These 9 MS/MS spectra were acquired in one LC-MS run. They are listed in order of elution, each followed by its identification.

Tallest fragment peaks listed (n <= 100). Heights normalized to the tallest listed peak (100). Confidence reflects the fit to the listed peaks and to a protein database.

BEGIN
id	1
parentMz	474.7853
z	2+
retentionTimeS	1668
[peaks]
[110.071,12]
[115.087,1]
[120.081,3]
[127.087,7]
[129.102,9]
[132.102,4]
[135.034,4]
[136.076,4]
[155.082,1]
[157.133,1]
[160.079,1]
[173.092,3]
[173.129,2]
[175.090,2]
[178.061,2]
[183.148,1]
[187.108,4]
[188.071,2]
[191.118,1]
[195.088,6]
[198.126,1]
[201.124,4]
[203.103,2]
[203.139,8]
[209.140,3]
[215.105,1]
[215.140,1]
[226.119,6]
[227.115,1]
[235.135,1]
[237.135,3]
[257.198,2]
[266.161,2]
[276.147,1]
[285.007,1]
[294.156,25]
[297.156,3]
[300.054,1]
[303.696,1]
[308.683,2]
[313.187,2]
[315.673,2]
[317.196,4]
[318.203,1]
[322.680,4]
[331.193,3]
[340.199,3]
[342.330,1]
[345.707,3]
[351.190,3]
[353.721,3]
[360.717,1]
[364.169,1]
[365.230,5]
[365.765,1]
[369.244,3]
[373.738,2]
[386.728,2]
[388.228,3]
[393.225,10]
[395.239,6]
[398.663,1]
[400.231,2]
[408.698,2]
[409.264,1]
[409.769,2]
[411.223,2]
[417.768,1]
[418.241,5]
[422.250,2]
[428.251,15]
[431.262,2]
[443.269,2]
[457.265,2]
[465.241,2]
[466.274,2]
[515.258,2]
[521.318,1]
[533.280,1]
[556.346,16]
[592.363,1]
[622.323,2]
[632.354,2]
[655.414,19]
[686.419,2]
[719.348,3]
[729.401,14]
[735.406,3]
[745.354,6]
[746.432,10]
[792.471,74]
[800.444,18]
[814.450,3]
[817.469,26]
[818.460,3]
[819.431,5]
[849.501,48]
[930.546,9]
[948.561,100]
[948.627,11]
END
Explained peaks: 132.102: y1; 203.139: y2; 428.251: y4; 556.346: y5; 655.414: y6; 792.471: y7; 849.501: y8; 294.156: b3; 393.225: b4; 521.318: b5; 746.432: b7; 817.469: b8; 313.187: y3-H2O; 411.223: y4-NH3; 388.228: y7-NH3++; 276.147: b3-H2O; 729.401: b7-NH3; 800.444: b8-NH3; 400.231: b8-H2O++; 129.102: a2; 266.161: a3; 365.230: a4; 466.274: precursor-NH3++; 948.561: precursor; 195.088: internal GH; 198.126: internal PQ-CO; 209.140: internal HV-CO; 226.119: internal PQ; 237.135: internal HV; 297.156: internal PQA; 422.250: internal GHVK; 110.071: immonium H
Top hit: VGHVKPQAL
Assignment confidence: very high, 99%
PTMs: none
Calculated monoisotopic mass: 947.5553 Da
Mass error: +0.8 ppm

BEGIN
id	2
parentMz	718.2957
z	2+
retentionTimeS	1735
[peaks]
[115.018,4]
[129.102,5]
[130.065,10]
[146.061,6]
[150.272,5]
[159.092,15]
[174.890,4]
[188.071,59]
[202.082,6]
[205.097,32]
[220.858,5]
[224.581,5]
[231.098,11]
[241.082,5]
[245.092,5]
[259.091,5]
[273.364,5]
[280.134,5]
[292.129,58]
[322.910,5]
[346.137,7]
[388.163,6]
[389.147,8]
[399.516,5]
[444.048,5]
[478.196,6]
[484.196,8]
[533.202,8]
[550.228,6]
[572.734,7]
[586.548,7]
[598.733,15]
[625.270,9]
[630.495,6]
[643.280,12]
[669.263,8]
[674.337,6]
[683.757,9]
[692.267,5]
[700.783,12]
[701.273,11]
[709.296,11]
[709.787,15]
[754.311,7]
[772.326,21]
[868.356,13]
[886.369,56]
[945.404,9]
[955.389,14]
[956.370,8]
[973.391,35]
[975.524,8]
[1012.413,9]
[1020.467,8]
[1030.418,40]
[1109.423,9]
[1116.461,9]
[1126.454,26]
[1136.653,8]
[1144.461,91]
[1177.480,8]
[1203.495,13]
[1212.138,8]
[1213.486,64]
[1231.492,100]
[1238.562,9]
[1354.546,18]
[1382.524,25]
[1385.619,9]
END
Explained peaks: 205.097: y1; 292.129: y2; 550.228: y5; 259.091: b2; 643.280: b5; 772.326: b6; 886.369: b7; 973.391: b8; 1030.418: b9; 1144.461: b10; 572.734: b10++; 1231.492: b11; 388.163: y3-H2O; 389.147: y3-NH3; 533.202: y5-NH3; 241.082: b2-H2O; 625.270: b5-H2O; 754.311: b6-H2O; 868.356: b7-H2O; 955.389: b8-H2O; 956.370: b8-NH3; 478.196: b8-H2O++; 1012.413: b9-H2O; 1126.454: b10-H2O; 1213.486: b11-H2O; 231.098: a2; 945.404: a8; 1116.461: a10; 1203.495: a11; 709.296: precursor-H2O++; 709.787: precursor-NH3++; 202.082: internal NS; 346.137: internal SGNS; 159.092: immonium W
Top hit: EENRNENSGNSW
Assignment confidence: very high, 99%
PTMs: none
Calculated monoisotopic mass: 1434.5760 Da
Mass error: +0.6 ppm

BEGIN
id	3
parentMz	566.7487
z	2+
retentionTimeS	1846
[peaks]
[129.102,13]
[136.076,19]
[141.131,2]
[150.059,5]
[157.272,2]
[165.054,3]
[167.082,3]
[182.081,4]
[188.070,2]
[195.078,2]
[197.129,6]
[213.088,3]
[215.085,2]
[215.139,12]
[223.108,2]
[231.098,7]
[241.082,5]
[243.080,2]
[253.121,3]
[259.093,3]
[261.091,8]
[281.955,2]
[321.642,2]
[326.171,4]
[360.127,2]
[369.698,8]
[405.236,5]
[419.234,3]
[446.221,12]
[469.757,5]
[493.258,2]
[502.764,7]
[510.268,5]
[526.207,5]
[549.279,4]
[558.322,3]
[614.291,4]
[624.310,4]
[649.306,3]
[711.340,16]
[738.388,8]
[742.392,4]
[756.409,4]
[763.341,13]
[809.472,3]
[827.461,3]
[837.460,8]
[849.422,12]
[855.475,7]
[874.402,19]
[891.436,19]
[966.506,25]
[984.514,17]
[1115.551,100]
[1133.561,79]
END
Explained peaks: 182.081: y1; 253.121: y2; 510.268: y4; 624.310: y5; 711.340: y6; 874.402: y7; 259.093: b2; 241.082: b2-H2O; 231.098: a2; 136.076: immonium Y
Top hit: EEYSNTRAY
Assignment confidence: very high, 99%
PTMs: none
Calculated monoisotopic mass: 1131.4833 Da
Mass error: -0.4 ppm
Probably mixed in: ELKNRDVEM (2+), giving 150.059: y1; 763.341: y6; 855.475: b7; 891.436: y7; 984.514: b8

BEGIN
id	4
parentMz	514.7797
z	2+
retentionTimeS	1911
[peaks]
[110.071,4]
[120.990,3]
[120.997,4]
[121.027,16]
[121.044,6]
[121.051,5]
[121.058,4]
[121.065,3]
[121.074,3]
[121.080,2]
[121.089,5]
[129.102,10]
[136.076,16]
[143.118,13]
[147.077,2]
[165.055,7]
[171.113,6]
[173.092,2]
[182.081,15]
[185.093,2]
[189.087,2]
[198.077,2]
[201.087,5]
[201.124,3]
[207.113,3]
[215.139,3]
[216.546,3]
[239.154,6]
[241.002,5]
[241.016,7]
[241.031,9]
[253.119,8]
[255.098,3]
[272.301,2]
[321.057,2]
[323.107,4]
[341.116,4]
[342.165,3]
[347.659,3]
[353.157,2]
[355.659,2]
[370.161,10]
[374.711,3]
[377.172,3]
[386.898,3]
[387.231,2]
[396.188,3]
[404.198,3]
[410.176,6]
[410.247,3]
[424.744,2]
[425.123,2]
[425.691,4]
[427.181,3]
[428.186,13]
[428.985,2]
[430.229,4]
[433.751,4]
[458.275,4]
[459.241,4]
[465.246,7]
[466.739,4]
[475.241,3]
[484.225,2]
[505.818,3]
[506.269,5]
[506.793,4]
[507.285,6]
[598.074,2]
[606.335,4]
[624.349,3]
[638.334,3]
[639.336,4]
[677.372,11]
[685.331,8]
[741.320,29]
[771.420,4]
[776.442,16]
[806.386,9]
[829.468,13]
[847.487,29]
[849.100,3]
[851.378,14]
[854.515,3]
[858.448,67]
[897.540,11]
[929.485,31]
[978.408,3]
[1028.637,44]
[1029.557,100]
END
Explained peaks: 182.081: y1; 253.119: y2; 624.349: y5; 771.420: y6; 858.448: y7; 929.485: y8; 465.246: y8++; 171.113: b2; 776.442: b7; 847.487: b8; 606.335: y5-H2O; 829.468: b8-H2O; 143.118: a2; 506.269: precursor-NH3++; 136.076: immonium Y
Top hit: VASFRSKAY
Assignment confidence: very high, 99%
PTMs: none
Calculated monoisotopic mass: 1027.5451 Da
Mass error: -0.2 ppm

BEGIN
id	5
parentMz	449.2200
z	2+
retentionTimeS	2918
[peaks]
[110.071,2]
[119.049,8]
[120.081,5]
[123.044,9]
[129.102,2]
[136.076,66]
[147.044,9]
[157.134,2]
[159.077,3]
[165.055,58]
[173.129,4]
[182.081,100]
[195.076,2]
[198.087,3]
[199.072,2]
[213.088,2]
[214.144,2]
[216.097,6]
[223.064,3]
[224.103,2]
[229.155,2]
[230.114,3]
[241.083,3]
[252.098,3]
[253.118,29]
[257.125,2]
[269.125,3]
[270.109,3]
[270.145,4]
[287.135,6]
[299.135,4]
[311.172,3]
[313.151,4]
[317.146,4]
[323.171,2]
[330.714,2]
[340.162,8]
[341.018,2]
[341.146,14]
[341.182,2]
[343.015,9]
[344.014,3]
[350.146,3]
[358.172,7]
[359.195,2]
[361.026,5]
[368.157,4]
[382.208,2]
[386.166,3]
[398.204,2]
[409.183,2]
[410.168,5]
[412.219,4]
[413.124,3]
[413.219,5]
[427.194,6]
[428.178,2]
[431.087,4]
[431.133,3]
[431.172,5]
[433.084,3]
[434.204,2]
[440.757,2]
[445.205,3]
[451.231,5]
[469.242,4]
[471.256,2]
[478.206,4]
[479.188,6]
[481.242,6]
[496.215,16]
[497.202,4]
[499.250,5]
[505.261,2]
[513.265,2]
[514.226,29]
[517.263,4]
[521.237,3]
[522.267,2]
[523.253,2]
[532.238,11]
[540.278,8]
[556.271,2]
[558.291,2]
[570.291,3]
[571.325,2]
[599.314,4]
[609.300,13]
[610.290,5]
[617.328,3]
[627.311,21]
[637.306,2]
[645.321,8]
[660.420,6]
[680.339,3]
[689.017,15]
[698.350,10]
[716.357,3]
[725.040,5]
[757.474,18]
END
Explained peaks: 182.081: y1; 253.118: y2; 216.097: b2; 287.135: b3; 358.172: b4; 445.205: b5; 532.238: b6; 645.321: b7; 716.357: b8; 198.087: b2-H2O; 199.072: b2-NH3; 269.125: b3-H2O; 270.109: b3-NH3; 340.162: b4-H2O; 341.146: b4-NH3; 427.194: b5-H2O; 428.178: b5-NH3; 514.226: b6-H2O; 627.311: b7-H2O; 698.350: b8-H2O; 617.328: a7; 159.077: internal SA; 230.114: internal SAA; 317.146: internal SAAS; 359.195: internal ASSL; 136.076: immonium Y
Top hit: QSAASSLAY
Assignment confidence: very high, 99%
PTMs: none
Calculated monoisotopic mass: 896.4240 Da
Mass error: +1.7 ppm

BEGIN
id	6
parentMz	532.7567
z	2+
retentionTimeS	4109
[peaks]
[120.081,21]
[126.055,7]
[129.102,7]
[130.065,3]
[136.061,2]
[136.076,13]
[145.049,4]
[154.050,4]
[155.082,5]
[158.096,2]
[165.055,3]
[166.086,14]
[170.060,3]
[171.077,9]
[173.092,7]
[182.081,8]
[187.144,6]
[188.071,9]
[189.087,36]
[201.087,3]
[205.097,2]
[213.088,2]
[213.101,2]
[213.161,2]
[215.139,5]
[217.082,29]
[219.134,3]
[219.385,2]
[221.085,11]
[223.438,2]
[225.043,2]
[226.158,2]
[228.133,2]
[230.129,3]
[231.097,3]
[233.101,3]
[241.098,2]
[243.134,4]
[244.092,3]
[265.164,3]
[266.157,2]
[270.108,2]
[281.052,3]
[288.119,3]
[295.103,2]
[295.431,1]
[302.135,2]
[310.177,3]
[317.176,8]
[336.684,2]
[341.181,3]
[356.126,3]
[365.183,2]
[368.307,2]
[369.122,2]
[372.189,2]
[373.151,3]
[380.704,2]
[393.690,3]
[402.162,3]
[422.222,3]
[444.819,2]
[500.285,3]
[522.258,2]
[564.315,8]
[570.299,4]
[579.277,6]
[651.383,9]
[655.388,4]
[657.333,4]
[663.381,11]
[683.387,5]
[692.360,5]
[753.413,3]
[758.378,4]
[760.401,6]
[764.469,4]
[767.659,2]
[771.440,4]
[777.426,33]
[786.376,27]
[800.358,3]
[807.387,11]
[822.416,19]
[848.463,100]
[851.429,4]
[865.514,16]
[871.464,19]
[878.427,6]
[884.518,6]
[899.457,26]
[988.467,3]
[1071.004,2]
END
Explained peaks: 182.081: y1; 310.177: y2; 522.258: y4; 579.277: y5; 692.360: y6; 807.387: y7; 878.427: y8; 373.151: b3; 230.129: a2; 136.076: immonium Y
Top hit: WADLGPDKY
Assignment confidence: high, 90%
PTMs: none
Calculated monoisotopic mass: 1063.4975 Da
Mass error: +1.3 ppm
Probably mixed in: SEANVREIF (2+), giving 166.086: y1; 217.082: b2; 288.119: b3; 402.162: b4; 564.315: y4; 657.333: b6; 663.381: y5; 777.426: y6; 786.376: b7; 848.463: y7; 899.457: b8

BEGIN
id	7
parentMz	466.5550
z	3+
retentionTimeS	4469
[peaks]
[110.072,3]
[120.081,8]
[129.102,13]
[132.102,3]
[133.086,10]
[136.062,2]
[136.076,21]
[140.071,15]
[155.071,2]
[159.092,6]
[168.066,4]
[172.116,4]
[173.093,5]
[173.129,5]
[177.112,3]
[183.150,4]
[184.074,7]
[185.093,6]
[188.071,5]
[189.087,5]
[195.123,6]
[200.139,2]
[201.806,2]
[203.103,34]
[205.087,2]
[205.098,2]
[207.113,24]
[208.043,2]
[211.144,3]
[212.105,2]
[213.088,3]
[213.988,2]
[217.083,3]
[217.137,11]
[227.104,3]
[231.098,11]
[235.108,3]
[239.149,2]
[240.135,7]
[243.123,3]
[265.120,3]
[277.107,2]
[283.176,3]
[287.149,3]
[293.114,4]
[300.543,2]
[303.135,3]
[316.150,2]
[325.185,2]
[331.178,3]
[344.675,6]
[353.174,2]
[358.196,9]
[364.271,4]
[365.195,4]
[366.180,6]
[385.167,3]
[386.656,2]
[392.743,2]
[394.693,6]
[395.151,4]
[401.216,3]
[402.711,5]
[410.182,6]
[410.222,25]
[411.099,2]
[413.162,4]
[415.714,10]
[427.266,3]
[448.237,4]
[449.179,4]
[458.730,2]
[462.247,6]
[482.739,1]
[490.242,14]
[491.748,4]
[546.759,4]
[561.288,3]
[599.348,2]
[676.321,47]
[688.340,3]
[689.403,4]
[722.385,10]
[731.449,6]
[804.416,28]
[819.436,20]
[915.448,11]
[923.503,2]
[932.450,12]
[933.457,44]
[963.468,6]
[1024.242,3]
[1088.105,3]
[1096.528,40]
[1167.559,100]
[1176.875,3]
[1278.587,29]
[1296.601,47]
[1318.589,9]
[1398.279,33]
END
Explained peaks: 205.098: y1; 490.242: y3; 676.321: y4; 804.416: y5; 402.711: y5++; 933.457: y6; 1096.528: y7; 366.180: y7+++; 1167.559: y8; 1296.601: y9; 231.098: b2; 915.448: y6-H2O; 1278.587: y9-H2O; 213.088: b2-H2O; 203.103: a2; 207.113: internal AY-CO; 235.108: internal AY; 265.120: internal YE-CO; 293.114: internal YE; 136.076: immonium Y; 159.092: immonium W
Top hit: TEAYEKWREW
Assignment confidence: very high, 99%
PTMs: none
Calculated monoisotopic mass: 1396.6412 Da
Mass error: +1.4 ppm

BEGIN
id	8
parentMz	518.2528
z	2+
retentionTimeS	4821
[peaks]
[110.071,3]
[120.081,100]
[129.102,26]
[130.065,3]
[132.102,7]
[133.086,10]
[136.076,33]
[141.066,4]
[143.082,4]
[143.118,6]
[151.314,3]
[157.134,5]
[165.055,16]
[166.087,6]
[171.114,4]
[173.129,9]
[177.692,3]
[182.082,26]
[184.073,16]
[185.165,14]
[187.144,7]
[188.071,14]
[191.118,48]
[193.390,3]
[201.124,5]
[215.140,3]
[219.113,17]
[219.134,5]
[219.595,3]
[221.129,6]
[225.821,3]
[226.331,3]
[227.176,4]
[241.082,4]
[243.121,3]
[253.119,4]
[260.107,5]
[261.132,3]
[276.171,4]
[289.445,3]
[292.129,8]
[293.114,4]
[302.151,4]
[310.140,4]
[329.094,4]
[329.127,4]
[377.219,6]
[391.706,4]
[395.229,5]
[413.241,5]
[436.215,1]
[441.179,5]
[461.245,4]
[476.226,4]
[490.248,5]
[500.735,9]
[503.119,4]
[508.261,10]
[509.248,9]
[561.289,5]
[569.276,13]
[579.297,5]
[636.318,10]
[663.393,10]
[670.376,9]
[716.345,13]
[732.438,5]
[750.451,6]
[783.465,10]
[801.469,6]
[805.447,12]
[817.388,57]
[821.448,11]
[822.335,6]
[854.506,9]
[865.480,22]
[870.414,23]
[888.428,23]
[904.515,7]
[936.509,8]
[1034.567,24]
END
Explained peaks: 182.082: y1; 310.140: y2; 441.179: y3; 569.276: y4; 716.345: y5; 817.388: y6; 888.428: y7; 219.113: b2; 292.129: y2-H2O; 293.114: y2-NH3; 870.414: y7-H2O; 302.151: b3-H2O; 191.118: a2; 509.248: precursor-H2O++; 260.107: internal MQ; 276.171: internal FK; 377.219: internal TFK; 508.261: internal TFKM; 120.081: immonium F; 136.076: immonium Y
Top hit: FATFKMQY
Assignment confidence: very high, 99%
PTMs: none
Calculated monoisotopic mass: 1034.4895 Da
Mass error: +1.5 ppm

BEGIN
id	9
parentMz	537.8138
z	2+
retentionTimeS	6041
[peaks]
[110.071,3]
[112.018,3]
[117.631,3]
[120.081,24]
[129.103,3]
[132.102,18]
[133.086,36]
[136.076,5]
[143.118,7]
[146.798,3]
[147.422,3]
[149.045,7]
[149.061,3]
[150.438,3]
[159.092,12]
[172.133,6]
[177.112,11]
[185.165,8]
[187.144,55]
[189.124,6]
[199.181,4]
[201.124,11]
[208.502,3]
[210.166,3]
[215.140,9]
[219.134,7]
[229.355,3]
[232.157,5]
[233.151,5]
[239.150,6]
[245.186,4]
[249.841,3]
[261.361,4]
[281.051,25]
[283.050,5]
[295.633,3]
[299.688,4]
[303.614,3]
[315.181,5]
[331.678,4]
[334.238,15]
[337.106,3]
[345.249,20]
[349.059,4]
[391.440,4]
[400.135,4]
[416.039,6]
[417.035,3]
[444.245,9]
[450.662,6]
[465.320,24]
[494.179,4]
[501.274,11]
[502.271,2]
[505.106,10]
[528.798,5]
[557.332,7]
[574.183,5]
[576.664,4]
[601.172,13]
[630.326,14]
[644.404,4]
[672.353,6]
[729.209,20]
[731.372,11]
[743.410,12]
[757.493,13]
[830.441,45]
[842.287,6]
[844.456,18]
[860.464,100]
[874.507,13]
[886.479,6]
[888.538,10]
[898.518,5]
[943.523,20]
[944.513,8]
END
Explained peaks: 132.102: y1; 245.186: y2; 874.507: y7; 201.124: b2; 444.245: b4; 557.332: b5; 743.410: b6; 830.441: b7; 943.523: b8; 159.092: immonium W
Top hit: SLKDLWSLL
Assignment confidence: very high, 99%
PTMs: none
Calculated monoisotopic mass: 1073.6121 Da
Mass error: +0.9 ppm

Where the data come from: The sample was obtained from Homo sapiens. HLA class I immunopeptidomics of primary colorectal tumours was combined with matched RNA-seq. The aim was to find tumour-associated and aberrantly expressed tumour-specific antigens, and to test whether microsatellite-stable tumours are antigen poor compared with microsatellite-unstable ones. Each tumour gave one immunoprecipitation, injected twice. A protease was not used on the sample before the peptides were measured. Measurements were performed with Orbitrap Ascend as the instrument.